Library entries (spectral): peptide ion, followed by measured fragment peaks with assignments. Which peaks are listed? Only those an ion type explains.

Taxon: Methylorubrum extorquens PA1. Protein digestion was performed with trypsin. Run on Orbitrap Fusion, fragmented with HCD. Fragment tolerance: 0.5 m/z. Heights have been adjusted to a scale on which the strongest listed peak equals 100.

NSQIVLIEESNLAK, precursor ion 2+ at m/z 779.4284
(129.2,10) y1-H2O
(147.2,7) y1
(174.1,6) a2
(200.2,6) y2-H2O
(202.1,13) b2
(218.1,10) y2
(312.0,22) b3-H2O
(330.1,100) b3
(415.3,15) a4
(425.2,5) b4-H2O
(426.2,31) b4-NH3
(443.2,71) b4
(444.2,7) b4 M+1
(445.2,21) y4
(452.2,9) y8 2+
(514.4,8) a5 or y5-H2O
(525.4,15) b5-NH3
(532.4,22) y5
(542.4,33) b5
(637.3,5) b6-H2O
(638.6,8) b6-NH3
(655.6,8) b6
(661.5,14) y6
(740.5,7) a7
(750.5,6) b7-H2O
(751.5,10) b7-NH3
(768.6,9) b7
(769.7,5) b7 M+1
(772.5,8) y7-H2O
(790.6,54) y7
(886.5,6) y8-NH3
(903.5,66) y8
(904.7,29) y8 M+1
(1016.7,97) y9
(1017.7,30) y9 M+1
(1098.7,5) y10-NH3
(1115.7,75) y10
(1116.7,33) y10 M+1
(1228.7,26) y11
(1229.9,9) y11 M+1
Probability correct: 99%

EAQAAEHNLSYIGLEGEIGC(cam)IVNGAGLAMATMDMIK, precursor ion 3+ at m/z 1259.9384
(147.2,42) y1
(260.2,38) y2
(405.2,18) y7 2+
(506.3,100) y4
(607.9,43) b11 2+
(637.3,44) y5
(693.1,51) b13 2+
(738.1,77) y6
(739.2,23) y6 M+1
(809.3,92) y7
(906.7,46) b17 2+
(940.6,22) y8
(1011.5,43) y9
(1076.6,24) y21 2+
(1181.7,40) y11
(1182.8,25) y11 M+1
(1197.6,45) y23 2+
(1252.5,59) y12
(1309.8,32) y13
(1327.8,35) b26 2+ or b12
(1384.5,50) b13 or b27 2+
(1423.9,22) y14
(1626.7,17) b15
(1637.0,35) b32 2+
Probability correct: 99%

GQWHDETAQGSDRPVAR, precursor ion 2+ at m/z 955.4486
(169.1,10) b2-NH3
(175.2,20) y1
(442.4,22) y4
(481.3,17) a4
(509.4,11) b4
(598.4,100) y5
(624.4,64) b5
(644.0,49) y12 2+
(701.7,38) y13 2+
(753.5,15) b6
(863.0,29) y15 2+
(907.4,11) b8-H2O
(946.7,64) parent-H2O 2+
(1157.6,15) y11
(1286.9,32) y12
(1294.6,13) b12-H2O
(1312.5,55) b12
(1313.7,13) b12 M+1
(1468.6,13) b13
Probability correct: 99%